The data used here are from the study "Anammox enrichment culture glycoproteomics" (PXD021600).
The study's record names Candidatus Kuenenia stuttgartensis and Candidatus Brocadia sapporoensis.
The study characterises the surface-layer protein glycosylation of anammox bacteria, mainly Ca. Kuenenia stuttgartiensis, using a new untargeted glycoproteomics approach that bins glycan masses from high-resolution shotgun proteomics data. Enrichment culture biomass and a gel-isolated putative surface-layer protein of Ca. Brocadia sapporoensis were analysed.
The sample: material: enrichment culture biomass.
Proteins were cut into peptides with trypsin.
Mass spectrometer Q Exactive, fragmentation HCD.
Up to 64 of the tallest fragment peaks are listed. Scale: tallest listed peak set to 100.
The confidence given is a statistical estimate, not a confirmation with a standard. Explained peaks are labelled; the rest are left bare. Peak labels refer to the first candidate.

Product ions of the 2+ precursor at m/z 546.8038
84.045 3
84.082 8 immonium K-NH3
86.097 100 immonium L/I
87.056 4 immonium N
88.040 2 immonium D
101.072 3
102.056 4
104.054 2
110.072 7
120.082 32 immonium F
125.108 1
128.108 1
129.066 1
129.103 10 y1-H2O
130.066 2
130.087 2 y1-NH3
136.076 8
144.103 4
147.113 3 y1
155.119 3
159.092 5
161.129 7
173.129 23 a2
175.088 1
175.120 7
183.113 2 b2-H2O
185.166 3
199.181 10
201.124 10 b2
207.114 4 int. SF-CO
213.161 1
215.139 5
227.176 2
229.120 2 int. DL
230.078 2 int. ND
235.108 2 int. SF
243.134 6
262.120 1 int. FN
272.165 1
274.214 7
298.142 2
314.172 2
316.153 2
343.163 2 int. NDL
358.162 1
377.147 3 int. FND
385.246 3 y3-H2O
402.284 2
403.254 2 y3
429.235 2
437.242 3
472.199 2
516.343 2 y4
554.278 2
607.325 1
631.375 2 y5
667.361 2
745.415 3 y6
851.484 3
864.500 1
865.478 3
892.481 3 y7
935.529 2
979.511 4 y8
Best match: LSFNDLE[Methyl]LK
Probability correct: 25%
Close rivals: LSFNDLELK[Methyl] 10%
The doubt is over which residue is modified.
Observed mass: 1091.593 Da